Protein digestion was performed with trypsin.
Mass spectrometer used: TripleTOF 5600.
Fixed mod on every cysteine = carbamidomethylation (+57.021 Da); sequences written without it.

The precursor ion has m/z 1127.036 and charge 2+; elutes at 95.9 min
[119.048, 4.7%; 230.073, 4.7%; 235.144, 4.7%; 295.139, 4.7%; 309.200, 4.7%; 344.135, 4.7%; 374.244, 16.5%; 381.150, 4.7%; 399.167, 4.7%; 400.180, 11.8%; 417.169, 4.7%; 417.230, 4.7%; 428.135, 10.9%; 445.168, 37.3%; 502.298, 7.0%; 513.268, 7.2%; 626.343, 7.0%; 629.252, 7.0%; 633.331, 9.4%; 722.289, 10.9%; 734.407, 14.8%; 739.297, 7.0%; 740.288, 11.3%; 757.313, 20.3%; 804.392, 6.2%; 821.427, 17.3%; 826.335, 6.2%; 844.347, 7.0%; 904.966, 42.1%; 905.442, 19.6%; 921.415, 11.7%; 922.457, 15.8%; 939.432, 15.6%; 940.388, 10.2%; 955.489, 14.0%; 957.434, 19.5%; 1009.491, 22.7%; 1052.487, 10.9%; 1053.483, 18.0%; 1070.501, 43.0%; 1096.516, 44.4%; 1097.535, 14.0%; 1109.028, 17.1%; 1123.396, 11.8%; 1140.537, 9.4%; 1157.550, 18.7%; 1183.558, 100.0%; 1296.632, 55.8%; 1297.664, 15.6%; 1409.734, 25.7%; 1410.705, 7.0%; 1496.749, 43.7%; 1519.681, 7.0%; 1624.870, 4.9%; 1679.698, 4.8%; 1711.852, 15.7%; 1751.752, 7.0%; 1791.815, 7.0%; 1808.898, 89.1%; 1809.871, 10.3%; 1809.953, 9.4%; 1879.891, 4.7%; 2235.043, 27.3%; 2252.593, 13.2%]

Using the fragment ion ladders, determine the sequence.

The neutral mass is 2252.057 Da for the 2+ precursor at m/z 1127.036.

y-ion ladder, read starting at the C-terminus, from H2O plus a proton (19.018):
y? 374.244: +355.226 = residues not identified by this step
y? 502.298: +128.054 = Q
y? 633.331: +131.033 = M
y? 821.427: +188.096 = a gap that fits S + T (order open)
y? 922.457: +101.030 = T
y? 1009.491: +87.034 = S
y? 1096.516: +87.025 = S
y? 1183.558: +87.042 = S
y? 1296.632: +113.074 = L/I
y? 1409.734: +113.102 = L/I
y? 1496.749: +87.015 = S
y? 1711.852: +215.103 = a gap that fits N + T, or Q + S (order open)
y? 1808.898: +97.046 = P
Final y -> MH+: 444.17 = residues not identified by this step

Reading from the N-terminal end, the b series starts at a proton (1.007):
b2 230.073: +229.066 = a gap that fits D + N (order open)
b4 445.168: +215.095 = a gap that fits N + T, or Q + S (order open)
b6 629.252: +184.084 = a gap that fits P + S (order open)
b7 757.313: +128.061 = Q
b8 844.347: +87.034 = S
b9 957.434: +113.087 = L/I
b10 1070.501: +113.067 = L/I
b11 1157.550: +87.049 = S
b? 1519.681: +362.131 = residues not identified by this step
b? 1751.752: +232.071 = a gap that fits M + T (order open)

From b 629.252, y 1711.852 and the neutral mass: 87.03 = S
From b 1519.681, y 821.427 and the neutral mass: 87.04 = S
From b 1519.681, y 633.331 and the neutral mass: 101.06 = T

So far the sequence reads (229.066 Da)(215.095 Da)PSQSLLSSSTSTMQ(355.226 Da), with masses in place of the unread parts. L is written for L/I.

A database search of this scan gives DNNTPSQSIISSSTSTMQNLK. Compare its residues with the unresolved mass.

229.066 = DN (calculated 229.070)
215.095 = NT (calculated 215.091)
355.226 = NLK (calculated 355.222)
Whole peptide: calculated 2252.059 Da, measured 2252.057.

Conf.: 0.99
Annotated peaks: b2 at 230.073; y3 at 374.244; internal NTPS at 400.180; a4 at 417.169; b4-NH3 at 428.135; b4 at 445.168; y4 at 502.298; internal PSQSI at 513.268; b6 at 629.252; y5 at 633.331; b7-H2O at 739.297; b7-NH3 at 740.288; b7 at 757.313; y7-NH3 at 804.392; y7 at 821.427; b8-H2O at 826.335; b8 at 844.347; y17 2+ at 904.966; y8-NH3 at 905.442; y8 at 922.457; b9-H2O at 939.432; b9-NH3 at 940.388; y18 2+ at 955.489; b9 at 957.434; y9 at 1009.491; b10-H2O at 1052.487; b10-NH3 at 1053.483; b10 at 1070.501; y10 at 1096.516; b11-NH3 at 1140.537; b11 at 1157.550; y11 at 1183.558; y12 at 1296.632; y13 at 1409.734; y14 at 1496.749; b15 at 1519.681; y16 at 1711.852; b17 at 1751.752; y17 at 1808.898